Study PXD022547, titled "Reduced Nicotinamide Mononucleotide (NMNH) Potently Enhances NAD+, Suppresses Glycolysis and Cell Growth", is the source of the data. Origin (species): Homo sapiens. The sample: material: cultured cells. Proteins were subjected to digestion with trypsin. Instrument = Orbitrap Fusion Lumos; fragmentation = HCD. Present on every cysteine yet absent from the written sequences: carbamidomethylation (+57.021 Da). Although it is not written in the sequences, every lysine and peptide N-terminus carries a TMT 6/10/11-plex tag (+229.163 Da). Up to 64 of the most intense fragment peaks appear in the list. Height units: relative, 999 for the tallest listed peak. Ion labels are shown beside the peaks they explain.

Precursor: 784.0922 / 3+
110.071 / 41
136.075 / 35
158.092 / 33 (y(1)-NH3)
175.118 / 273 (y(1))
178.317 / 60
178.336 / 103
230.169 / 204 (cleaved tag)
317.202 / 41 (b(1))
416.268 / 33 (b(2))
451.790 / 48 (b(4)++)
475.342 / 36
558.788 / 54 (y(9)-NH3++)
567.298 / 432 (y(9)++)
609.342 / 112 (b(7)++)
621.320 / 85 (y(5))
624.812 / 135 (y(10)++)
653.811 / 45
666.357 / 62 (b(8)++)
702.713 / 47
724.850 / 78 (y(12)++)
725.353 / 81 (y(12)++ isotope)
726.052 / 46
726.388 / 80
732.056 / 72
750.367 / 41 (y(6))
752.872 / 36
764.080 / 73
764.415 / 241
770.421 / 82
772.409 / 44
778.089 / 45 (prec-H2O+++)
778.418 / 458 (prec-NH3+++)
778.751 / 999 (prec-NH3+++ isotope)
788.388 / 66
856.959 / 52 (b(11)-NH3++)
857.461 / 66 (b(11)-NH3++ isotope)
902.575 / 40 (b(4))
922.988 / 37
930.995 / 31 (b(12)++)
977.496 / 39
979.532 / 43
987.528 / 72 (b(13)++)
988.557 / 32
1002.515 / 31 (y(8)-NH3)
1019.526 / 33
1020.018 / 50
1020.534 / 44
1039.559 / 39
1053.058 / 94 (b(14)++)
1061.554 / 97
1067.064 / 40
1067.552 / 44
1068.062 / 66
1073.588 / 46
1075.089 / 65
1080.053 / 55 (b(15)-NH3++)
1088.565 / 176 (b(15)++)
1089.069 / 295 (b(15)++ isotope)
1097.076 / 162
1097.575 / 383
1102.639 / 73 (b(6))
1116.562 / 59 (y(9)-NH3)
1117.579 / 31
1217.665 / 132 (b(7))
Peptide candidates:
* SVKEAEDNIREMLMAR [0.99]
PTMs: only the fixed ones; Calculated mass: 2349.2550 Da; Precursor error: -0.1 ppm; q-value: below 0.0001; Protein match: Prefoldin subunit 1 (PFDN1, O60925); Order taken from the database: K3-E4, A5-E6, I9-R10